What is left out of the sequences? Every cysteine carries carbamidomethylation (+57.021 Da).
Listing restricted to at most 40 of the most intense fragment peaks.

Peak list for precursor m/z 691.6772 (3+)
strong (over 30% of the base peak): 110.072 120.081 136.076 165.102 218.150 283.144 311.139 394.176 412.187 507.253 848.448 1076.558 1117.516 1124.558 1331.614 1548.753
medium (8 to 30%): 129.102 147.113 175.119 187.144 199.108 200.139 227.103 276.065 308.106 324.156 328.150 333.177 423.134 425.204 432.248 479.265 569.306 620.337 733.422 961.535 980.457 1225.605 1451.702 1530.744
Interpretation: YFTLPPETPESEIHVDAK (99%)
Monoisotopic mass: 2072.0102 Da | Mass error: -0.2 ppm | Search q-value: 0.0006 | Source protein: Guanine nucleotide-binding protein-like 3 homolog (LOC118281266, A0A2H1W0I7) | Stretches of unproven order: Y1-F2, P6-E7, P9-I13
Ion assignments: 110.072 (imm. H); 120.081 (imm. F); 129.102 (y1-H2O); 136.076 (imm. Y); 147.113 (y1); 199.108 (int TP); 200.139 (y2-H2O); 218.150 (y2); 227.103 (int PE); 283.144 (a2); 311.139 (b2); 324.156 (int PPE); 328.150 (int PET); 333.177 (y3); 394.176 (b3-H2O); 412.187 (b3); 425.204 (int PPET); 432.248 (y4); 569.306 (y5); 1124.558 (y10); 1225.605 (y11); 1451.702 (y13); 1530.744 (y14-H2O); 1548.753 (y14)

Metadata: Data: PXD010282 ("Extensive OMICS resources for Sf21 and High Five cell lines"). Species in the dataset: Spodoptera frugiperda and Trichoplusia ni. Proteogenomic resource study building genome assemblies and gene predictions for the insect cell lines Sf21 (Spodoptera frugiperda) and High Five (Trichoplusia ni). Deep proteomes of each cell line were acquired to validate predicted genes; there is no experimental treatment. Experimental condition: strain: Sf21; material: cells; extract: tryptic peptides, high pH reversed-phase prefractionated; method: MaxQuant Andromeda peak list, HCD FTMS. Proteins were proteolysed with trypsin. Fragments with a clear isotope pattern were recalculated as singly charged ions.